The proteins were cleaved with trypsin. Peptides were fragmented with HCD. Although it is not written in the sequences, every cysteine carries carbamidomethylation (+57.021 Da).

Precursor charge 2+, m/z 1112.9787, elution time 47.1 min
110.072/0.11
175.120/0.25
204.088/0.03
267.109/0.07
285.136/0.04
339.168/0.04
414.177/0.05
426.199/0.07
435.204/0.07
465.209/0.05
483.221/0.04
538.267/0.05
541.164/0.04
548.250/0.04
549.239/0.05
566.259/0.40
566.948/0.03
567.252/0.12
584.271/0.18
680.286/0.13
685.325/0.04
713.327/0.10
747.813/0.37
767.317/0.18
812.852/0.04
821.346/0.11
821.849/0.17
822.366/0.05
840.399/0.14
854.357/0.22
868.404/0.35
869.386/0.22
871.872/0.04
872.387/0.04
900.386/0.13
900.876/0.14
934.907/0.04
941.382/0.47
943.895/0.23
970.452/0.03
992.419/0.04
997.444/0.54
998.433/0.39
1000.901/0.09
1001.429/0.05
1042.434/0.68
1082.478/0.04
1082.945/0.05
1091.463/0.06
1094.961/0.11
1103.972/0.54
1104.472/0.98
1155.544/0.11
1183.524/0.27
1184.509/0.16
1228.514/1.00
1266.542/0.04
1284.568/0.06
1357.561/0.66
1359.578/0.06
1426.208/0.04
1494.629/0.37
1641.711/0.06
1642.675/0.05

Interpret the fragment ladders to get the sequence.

In neutral form, the 2+ precursor at m/z 1112.9787 has a mass of 2223.943 Da.

y ions read from the C-terminal end; the starting point is water plus a proton (19.018):
y1 175.120: +156.102 = R
y3 435.204: +260.084 = a gap (could be E + M, in either order)
y5 680.286: +245.082 = a gap (could be M + N, in either order)
y6 767.317: +87.031 = S
y7 854.357: +87.040 = S
y8 941.382: +87.025 = S
y9 1042.434: +101.052 = T
y10 1228.514: +186.080 = W
y11 1357.561: +129.047 = E
y12 1494.629: +137.068 = H
Final y -> MH+: 730.32 = a stretch that the mass alone does not identify

b series, N-terminal residue first, counted from a proton (1.007):
b? 339.168: +338.161 = a stretch that the mass alone does not identify
b? 426.199: +87.031 = S
b? 483.221: +57.022 = G
b? 584.271: +101.050 = T
b? 868.404: +284.133 = a gap (could be F + H, in either order)
b? 997.444: +129.040 = E
b? 1183.524: +186.080 = W
b? 1284.568: +101.044 = T

b 584.271 plus y 1494.629 differs from the neutral mass plus two protons by 147.06 = F

These singly charged ions give only part of the sequence: {338.161}SGTFHEWTSSS{245.082}{260.084}R.

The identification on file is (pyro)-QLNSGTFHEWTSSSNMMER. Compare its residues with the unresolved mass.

The gap of 338.161 is (pyro)-QLN, calculated 338.159.
The gap of 245.082 is NM, calculated 245.083.
The gap of 260.084 is ME, calculated 260.083.
Calculated mass 2223.931 Da; observed 2223.943 Da.

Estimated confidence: almost certain, 99%
Peak annotations: 110.072 [Imm-H], 175.120 [y1], 267.109 [internal HE], 285.136 [internal FH], 339.168 [b3], 414.177 [internal FHE], 426.199 [b4], 435.204 [y3], 465.209 [b5-H2O], 483.221 [b5], 566.259 [b6-H2O], 584.271 [b6], 680.286 [y5], 713.327 [b7-H2O], 747.813 [y12(2+)], 767.317 [y6], 821.346 [y13(2+)], 821.849 [b15-NH3(2+)], 840.399 [a8], 854.357 [y7], 868.404 [b8], 871.872 [y14(2+)], 900.386 [y15(2+)], 941.382 [y8], 943.895 [y16(2+)], 992.419 [y17-NH3(2+)], 997.444 [b9], 1042.434 [y9], 1103.972 [p-H2O(2+)], 1104.472 [p-NH3(2+)], 1183.524 [b10], 1228.514 [y10], 1284.568 [b11], 1357.561 [y11], 1494.629 [y12], 1641.711 [b15-H2O], 1642.675 [b15-NH3]